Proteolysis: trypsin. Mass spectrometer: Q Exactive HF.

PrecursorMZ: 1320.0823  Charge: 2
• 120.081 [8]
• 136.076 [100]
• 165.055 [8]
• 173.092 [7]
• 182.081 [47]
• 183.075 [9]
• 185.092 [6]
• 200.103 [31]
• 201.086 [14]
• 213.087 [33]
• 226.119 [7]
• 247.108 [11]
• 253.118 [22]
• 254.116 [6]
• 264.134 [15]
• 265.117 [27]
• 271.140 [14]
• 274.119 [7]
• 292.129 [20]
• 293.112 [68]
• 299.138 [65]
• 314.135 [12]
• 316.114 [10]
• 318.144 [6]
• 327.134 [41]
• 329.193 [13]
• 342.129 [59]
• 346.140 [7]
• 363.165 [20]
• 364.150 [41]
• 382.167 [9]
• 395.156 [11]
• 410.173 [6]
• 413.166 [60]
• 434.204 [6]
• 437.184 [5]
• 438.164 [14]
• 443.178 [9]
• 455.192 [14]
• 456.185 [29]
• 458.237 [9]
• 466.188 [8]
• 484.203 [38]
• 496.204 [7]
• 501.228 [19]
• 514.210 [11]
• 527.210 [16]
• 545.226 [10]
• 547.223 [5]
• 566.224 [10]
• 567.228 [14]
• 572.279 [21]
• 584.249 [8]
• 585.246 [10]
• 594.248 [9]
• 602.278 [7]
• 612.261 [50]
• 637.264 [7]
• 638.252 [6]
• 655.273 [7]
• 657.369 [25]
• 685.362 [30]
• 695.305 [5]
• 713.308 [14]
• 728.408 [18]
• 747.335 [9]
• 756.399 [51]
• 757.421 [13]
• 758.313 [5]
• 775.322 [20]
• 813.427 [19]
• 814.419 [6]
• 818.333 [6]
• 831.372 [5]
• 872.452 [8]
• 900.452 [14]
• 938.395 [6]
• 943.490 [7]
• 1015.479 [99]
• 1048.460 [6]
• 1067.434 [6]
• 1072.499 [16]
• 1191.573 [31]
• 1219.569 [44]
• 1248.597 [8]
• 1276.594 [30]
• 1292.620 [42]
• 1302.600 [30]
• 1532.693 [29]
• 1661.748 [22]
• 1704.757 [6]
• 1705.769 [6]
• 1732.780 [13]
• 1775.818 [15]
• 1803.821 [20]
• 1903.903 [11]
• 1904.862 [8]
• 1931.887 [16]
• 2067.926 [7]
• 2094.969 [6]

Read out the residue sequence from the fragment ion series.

The precursor is at m/z 1320.0823, its charge is 2+, and its neutral mass is 2638.150 Da.

Here is the y series, read from the C-terminus and starting from water plus a proton (19.018):
y1 182.081: +163.063 = Y
y2 253.118: +71.037 = A
y3 382.167: +129.049 = E
y4 545.226: +163.059 = Y
The gap from the last y ion to the whole peptide (MH+) is 2093.93, which corresponds to an unread stretch

The b series is read from the N-terminus and starts from a proton (1.007):
b2 173.092: +172.085 = perhaps A + T (order unknown)
b3 329.193: +156.101 = R
b4 458.237: +129.044 = E
b5 572.279: +114.042 = N
b6 685.362: +113.083 = L/I
b7 756.399: +71.037 = A
b8 813.427: +57.028 = G
b9 900.452: +87.025 = S
b10 1015.479: +115.027 = D
b11 1072.499: +57.020 = G
b12 1219.569: +147.070 = F
b(n) 1532.693: +313.124 = an unread stretch
b(n) 1661.748: +129.055 = E
b(n) 1732.780: +71.032 = A
b(n) 1803.821: +71.041 = A
b(n) 1931.887: +128.066 = Q

Given the precursor mass, the b ion at 1931.887 and the y ion at 545.226 break bonds that are 163.05 apart: Y

That gives [172.085]RENLAGSDGF[313.124]EAAQYYEAY; these steps do not settle the rest. L is written for L/I.

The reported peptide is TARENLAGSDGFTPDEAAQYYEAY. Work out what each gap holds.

TA accounts for the 172.085 gap (calc. 172.085).
TPD accounts for the 313.124 gap (calc. 313.127).
The whole peptide comes to 2638.146 Da, against 2638.150 measured.

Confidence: 99%
Fragment matches:
Imm-Y	136.08
b10	1015.48
int PDEA	413.17
int PDE	342.13
b7	756.40
int PDEAAQ	612.26
y1	182.08
b12	1219.57
y3-H2O	364.15
int PDEAA	484.20
a12	1191.57
b13-H2O	1302.60
b6	685.36
b15	1532.69
a6	657.37
y2	253.12
b16	1661.75
b5	572.28
int AQY	363.17
b18	1803.82
b8	813.43
a7	728.41
y4-H2O	527.21
b11	1072.50
b19	1931.89
a18	1775.82
int AAQ	271.14
int QYY	455.19
b9	900.45
b17	1732.78
b3	329.19
int TPD	314.14
int DEA	316.11
y4	545.23
b4	458.24
int TPDE	443.18
y3	382.17
Imm-F	120.08
b2	173.09
int AAQY	434.20
y6-H2O	818.33
b16++	831.37